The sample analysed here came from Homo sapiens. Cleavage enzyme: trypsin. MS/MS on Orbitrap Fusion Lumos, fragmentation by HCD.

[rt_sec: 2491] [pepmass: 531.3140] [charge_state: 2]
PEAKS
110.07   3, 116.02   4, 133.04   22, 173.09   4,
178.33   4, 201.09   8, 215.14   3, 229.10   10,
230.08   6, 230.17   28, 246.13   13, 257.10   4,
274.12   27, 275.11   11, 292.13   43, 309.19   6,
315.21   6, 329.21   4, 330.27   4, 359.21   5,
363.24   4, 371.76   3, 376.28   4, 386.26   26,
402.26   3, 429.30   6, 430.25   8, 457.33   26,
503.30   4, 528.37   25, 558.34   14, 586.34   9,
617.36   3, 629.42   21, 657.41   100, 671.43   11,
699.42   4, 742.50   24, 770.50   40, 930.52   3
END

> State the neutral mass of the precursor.
1060.613 Da, i.e. (m/z − 1.00728) × 2.

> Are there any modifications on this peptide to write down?
Yes. Modification(s): a TMT 6/10/11-plex tag on K2 and carbamidomethylation on C6.

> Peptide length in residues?
7 residues in total.

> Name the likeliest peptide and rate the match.
1. VK[TMT6plex]AELC[Carbamidomethyl]L - probable, 95%

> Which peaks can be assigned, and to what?
mz,ion
133.04,C(cam) immonium
173.09,int(AE-CO)
201.09,int(AE)
230.17,whole tag
274.12,y2-H2O
292.13,y2
329.21,b4++
429.30,int(K[TMT6plex]A)
457.33,b2
528.37,b3
558.34,int(K[TMT6plex]AE)
629.42,a4
657.41,b4
671.43,int(K[TMT6plex]AEL)
742.50,a5
770.50,b5
930.52,b6

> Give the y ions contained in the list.
y2.

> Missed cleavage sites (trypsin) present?
The sequence shows 1: after K2.

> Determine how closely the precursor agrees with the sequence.
Calc. m/z 531.3150, error -1.8 ppm.

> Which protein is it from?
Adenylosuccinate lyase (ADSL, P30566), residues 478 to 484.